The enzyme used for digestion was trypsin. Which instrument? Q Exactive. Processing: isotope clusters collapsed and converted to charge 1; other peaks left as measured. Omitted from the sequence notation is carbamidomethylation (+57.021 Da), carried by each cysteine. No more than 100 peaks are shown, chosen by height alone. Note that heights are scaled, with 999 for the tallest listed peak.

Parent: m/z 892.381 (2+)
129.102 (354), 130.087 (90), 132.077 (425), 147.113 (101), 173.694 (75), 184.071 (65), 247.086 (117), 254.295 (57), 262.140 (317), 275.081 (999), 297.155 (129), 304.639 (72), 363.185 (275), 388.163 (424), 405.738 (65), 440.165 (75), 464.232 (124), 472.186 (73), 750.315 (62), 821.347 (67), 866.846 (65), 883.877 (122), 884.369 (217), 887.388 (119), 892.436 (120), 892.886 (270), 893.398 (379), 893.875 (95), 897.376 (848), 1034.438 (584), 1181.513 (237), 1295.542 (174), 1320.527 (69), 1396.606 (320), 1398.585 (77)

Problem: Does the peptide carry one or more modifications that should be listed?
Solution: Nope.

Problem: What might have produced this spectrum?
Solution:
1. NCLTNFHGMNMTTDK - confident

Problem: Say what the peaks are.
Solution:
m/z 129.102: y1-18
m/z 130.087: y1-17
m/z 147.113: y1
m/z 247.086: a2
m/z 262.140: y2
m/z 275.081: b2
m/z 363.185: y3
m/z 388.163: b3
m/z 464.232: y4
m/z 472.186: b4-17
m/z 750.315: b6
m/z 883.877: prec-17^2+
m/z 887.388: b7
m/z 897.376: y8
m/z 1034.438: y9
m/z 1181.513: y10
m/z 1295.542: y11
m/z 1320.527: b11
m/z 1396.606: y12

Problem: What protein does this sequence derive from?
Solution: Small ribosomal subunit protein eS1 (v1g242621, A7S3J7), residues 94 to 108.

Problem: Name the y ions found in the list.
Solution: y1, y2, y3, y4, y8, y9, y10, y11 and y12.